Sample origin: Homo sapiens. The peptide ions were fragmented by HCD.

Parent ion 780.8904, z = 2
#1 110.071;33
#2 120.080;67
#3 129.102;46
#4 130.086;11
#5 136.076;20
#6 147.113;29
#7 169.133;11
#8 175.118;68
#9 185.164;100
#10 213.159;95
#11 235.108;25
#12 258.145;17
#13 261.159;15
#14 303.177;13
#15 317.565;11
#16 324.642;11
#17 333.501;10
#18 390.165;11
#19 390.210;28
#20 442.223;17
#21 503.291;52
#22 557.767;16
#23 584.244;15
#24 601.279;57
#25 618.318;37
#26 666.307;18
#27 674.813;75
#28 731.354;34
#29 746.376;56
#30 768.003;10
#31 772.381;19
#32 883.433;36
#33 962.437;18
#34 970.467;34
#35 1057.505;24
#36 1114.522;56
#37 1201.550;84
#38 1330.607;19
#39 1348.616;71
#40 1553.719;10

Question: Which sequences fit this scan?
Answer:
1. VLFSGSSHQDLSQR (prob. 99%)

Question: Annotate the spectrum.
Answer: Imm-H 110.07, Imm-F 120.08, y1 175.12, a2 185.16, b2 213.16, internal FS 235.11, internal LF 261.16, y2 303.18, y3 390.21, y7^2 442.22, y4 503.29, y10^2 557.77, y11^2 601.28, y5 618.32, y12^2 674.81, y13^2 731.35, y6 746.38, prec-NH3^2 772.38, y7 883.43, y8 970.47, y9 1057.51, y10 1114.52, y11 1201.55, y12-H2O 1330.61, y12 1348.62